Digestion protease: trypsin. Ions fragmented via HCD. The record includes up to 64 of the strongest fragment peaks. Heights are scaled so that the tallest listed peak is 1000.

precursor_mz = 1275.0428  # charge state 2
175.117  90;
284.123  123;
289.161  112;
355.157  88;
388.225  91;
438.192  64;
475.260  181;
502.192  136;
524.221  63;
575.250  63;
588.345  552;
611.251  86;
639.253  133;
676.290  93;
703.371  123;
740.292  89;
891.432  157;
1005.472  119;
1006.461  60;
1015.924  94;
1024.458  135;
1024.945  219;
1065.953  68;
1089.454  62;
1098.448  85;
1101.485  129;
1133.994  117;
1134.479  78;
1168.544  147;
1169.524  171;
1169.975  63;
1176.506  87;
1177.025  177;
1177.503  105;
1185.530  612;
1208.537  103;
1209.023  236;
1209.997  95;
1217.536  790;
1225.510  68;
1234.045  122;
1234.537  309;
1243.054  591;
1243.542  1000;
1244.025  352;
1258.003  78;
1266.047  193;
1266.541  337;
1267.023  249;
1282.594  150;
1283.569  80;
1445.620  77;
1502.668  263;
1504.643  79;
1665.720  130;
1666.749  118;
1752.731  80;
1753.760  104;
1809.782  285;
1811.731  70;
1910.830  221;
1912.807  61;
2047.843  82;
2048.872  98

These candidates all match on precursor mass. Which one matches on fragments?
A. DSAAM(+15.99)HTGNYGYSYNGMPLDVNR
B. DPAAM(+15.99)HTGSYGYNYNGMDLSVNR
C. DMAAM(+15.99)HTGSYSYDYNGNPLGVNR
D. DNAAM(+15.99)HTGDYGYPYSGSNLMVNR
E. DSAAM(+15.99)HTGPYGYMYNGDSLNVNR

B

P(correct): 99%
Fragment ions:
175.12: y1
289.16: y2
388.23: y3
475.26: y4
588.35: y5
703.37: y6
891.43: y8
1005.47: y9
1168.54: y10
1282.59: y11
1445.62: y12
1502.67: y13
1665.72: y14
1752.73: y15
1809.78: y16
1910.83: y17
1024.46: y18(2+)
1217.54: y22(2+)
284.12: b3
355.16: b4
502.19: b5
639.25: b6
740.29: b7
1015.92: y18-NH3(2+)
1089.45: y19-NH3(2+)
1185.53: y22-CH4SO(2+)
1208.54: y22-H2O(2+)
1209.02: y22-NH3(2+)
1266.05: parent-H2O(2+)
1266.54: parent-NH3(2+)